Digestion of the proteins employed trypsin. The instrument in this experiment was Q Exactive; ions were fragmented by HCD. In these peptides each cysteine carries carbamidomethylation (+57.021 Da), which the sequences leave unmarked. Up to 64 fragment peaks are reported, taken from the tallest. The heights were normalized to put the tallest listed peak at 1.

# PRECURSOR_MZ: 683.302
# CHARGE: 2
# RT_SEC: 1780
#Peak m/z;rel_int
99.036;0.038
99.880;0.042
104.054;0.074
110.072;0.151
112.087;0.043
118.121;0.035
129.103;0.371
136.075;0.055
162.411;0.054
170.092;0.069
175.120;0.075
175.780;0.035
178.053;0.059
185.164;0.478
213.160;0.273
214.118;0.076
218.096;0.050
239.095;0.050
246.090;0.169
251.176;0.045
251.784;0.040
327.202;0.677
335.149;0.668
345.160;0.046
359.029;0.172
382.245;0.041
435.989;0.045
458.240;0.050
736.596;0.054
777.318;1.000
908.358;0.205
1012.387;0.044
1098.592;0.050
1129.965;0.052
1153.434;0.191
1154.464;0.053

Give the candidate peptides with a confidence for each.
IVNMMPTEDCR
Conf.: 99%
Close rivals: n/a

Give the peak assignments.
m/z 175.120: y1
m/z 335.149: y2
m/z 777.318: y6
m/z 908.358: y7
m/z 1153.434: y9
m/z 213.160: b2
m/z 327.202: b3
m/z 458.240: b4
m/z 185.164: a2
m/z 214.118: int(VN)
m/z 218.096: int(NM-CO)
m/z 246.090: int(NM)
m/z 345.160: int(VNM)
m/z 104.054: imm M
m/z 112.087: imm R-NH3

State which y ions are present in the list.
y1, y2, y6, y7 and y9.

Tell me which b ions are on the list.
b2, b3 and b4.

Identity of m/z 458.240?
Ion: b4. m/z: 458.240. Corresponds to the first 4 residues (IVNM), charge 1+.